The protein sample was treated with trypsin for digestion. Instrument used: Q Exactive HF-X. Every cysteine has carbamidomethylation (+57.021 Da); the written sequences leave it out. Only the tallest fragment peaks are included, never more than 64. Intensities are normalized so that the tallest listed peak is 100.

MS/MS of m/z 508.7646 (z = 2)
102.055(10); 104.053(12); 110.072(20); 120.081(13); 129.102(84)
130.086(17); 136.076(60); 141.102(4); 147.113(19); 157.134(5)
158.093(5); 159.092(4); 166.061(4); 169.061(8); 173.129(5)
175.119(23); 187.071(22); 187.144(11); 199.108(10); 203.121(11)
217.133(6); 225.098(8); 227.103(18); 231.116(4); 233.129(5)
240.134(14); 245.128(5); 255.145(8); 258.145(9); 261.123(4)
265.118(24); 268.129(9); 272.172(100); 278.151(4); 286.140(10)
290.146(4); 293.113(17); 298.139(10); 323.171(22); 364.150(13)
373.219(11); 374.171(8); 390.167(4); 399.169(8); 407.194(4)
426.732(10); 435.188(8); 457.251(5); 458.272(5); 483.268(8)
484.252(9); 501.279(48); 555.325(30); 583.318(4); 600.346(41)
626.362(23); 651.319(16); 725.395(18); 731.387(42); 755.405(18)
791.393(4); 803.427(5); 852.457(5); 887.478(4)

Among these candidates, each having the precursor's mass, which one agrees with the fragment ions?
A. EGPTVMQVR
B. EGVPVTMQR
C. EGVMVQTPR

C. Tally of matched b and y ions: 3 for A, 6 for B and 9 for C.

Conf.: 0.99
Annotation: 102.06 a_1+, 104.05 imm M, 158.09 y_1-NH3+, 169.06 b_2-H2O+, 175.12 y_1+, 187.07 b_2+, 255.15 y_2-NH3+, 258.15 a_3+, 268.13 b_3-H2O+, 272.17 y_2+, 286.14 b_3+, 373.22 y_3+, 399.17 b_4-H2O+, 483.27 y_4-H2O+, 484.25 y_4-NH3+, 501.28 y_4+, 583.32 y_5-NH3+, 600.35 y_5+, 731.39 y_6+, 887.48 y_8+